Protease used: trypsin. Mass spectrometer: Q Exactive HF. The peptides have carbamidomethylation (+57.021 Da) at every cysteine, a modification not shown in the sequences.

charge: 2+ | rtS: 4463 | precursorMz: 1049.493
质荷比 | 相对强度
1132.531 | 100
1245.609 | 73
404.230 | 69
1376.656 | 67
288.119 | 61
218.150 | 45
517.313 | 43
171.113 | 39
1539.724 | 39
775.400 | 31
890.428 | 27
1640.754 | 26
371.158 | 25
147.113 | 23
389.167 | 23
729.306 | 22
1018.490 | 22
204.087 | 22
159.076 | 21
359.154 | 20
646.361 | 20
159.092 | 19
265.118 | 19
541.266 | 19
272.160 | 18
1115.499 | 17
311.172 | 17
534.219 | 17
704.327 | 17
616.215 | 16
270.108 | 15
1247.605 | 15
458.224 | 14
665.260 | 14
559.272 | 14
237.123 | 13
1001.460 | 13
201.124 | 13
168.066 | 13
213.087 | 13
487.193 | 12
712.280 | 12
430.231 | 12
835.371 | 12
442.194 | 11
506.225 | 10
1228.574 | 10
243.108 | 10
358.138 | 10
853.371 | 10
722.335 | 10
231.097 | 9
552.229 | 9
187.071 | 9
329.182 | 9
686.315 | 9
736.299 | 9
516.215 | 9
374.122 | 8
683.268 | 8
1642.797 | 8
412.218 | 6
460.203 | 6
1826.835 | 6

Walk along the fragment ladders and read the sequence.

Given a precursor m/z of 1049.493 and a charge of 2+, the neutral mass equals 2096.971 Da.

y series, C-terminal residue first, counted from water plus a proton (19.018):
y1 147.113: +128.095 = K
y2 218.150: +71.037 = A
y3 404.230: +186.080 = W
y4 517.313: +113.083 = L/I
y5 646.361: +129.048 = E
y6 775.400: +129.039 = E
y7 890.428: +115.028 = D
y8 1018.490: +128.062 = Q
y9 1132.531: +114.041 = N
y10 1245.609: +113.078 = L/I
y11 1376.656: +131.047 = M
y12 1539.724: +163.068 = Y
y13 1640.754: +101.030 = T
y? 1826.835: +186.081 = possibly W, or A + D, or E + G, or S + V
From the last y ion to the intact peptide (MH+): 271.14 = possibly D + R

b-ion ladder, read starting at the N-terminus, from a single proton (1.007):
b2 171.113: +170.106 = possibly A + V, or G + L/I
b3 272.160: +101.047 = T
b4 329.182: +57.022 = G
b5 458.224: +129.042 = E
b6 559.272: +101.048 = T
b7 722.335: +163.063 = Y
b8 853.371: +131.036 = M

Together the steps give <gap 170.106>TGETYMLNQDEELWAK, with each open stretch written as its mass. I and L are not distinguished.

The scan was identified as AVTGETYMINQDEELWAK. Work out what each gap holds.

The gap of 170.106 is AV, calculated 170.106.
The whole peptide comes to 2096.972 Da, against 2096.971 measured.

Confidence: 99%
Peak identities: y1 at 147.113; y2 at 218.150; y3 at 404.230; y4 at 517.313; y5 at 646.361; y6 at 775.400; y7 at 890.428; y8 at 1018.490; y9 at 1132.531; y10 at 1245.609; y11 at 1376.656; y12 at 1539.724; y13 at 1640.754; y15 at 1826.835; b2 at 171.113; b3 at 272.160; b4 at 329.182; b5 at 458.224; b6 at 559.272; b7 at 722.335; b8 at 853.371; y2-NH3 at 201.124; y8-NH3 at 1001.460; y9-NH3 at 1115.499; y10-NH3 at 1228.574; b4-H2O at 311.172; b6-H2O at 541.266; b7-H2O at 704.327; b8-H2O at 835.371; a5 at 430.231; internal TG at 159.076; internal GE at 187.071; internal ET-H2O at 213.087; internal ET at 231.097; internal TY-CO at 237.123; internal NQ at 243.108; internal TY at 265.118; internal TGE-H2O at 270.108; internal TGE at 288.119; internal NQD at 358.138; internal DEE at 374.122; internal TGET at 389.167; imm(W) at 159.092